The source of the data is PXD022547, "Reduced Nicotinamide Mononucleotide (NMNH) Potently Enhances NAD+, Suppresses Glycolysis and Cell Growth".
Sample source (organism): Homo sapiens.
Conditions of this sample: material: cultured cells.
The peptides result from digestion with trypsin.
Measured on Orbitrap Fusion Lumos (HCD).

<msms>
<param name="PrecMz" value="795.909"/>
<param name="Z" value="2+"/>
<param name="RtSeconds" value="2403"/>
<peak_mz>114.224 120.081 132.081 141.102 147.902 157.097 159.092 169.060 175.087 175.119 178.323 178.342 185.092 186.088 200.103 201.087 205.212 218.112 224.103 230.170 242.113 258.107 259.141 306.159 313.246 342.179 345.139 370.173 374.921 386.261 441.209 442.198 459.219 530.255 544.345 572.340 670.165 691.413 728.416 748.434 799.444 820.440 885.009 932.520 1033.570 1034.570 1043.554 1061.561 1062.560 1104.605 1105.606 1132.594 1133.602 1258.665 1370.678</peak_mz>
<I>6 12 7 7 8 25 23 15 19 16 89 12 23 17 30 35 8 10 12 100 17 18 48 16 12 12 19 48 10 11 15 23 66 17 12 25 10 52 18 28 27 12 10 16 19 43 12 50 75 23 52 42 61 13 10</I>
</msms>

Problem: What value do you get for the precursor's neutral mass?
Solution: In daltons, 1589.803, from (m/z − 1.00728) × 2.

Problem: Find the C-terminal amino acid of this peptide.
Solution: The residue is alanine (A).

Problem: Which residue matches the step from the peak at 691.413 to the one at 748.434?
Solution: A gap of 57.021 fits glycine (G), residue mass 57.021.

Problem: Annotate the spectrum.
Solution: 120.081 [imm(F)]; 159.092 [imm(W)]; 200.103 [y2-H2O]; 201.087 [y2-NH3]; 218.112 [y2]; 224.103 [internal GPS-H2O]; 230.170 [tag ion]; 242.113 [internal GPS]; 258.107 [y3-NH3]; 306.159 [a2]; 345.139 [y4-NH3]; 370.173 [internal PSGQ]; 441.209 [y5-H2O]; 442.198 [y5-NH3]; 459.219 [y5]; 530.255 [y6]; 691.413 [b3]; 748.434 [b4]; 932.520 [b6]; 1033.570 [a7]; 1043.554 [b7-H2O]; 1061.561 [b7]; 1104.605 [a8]; 1132.594 [b8]

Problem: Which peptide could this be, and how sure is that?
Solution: FWK[TMT6plex]GPSEAPSGQA
How sure: almost certain

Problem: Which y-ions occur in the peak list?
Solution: y2, y5 and y6.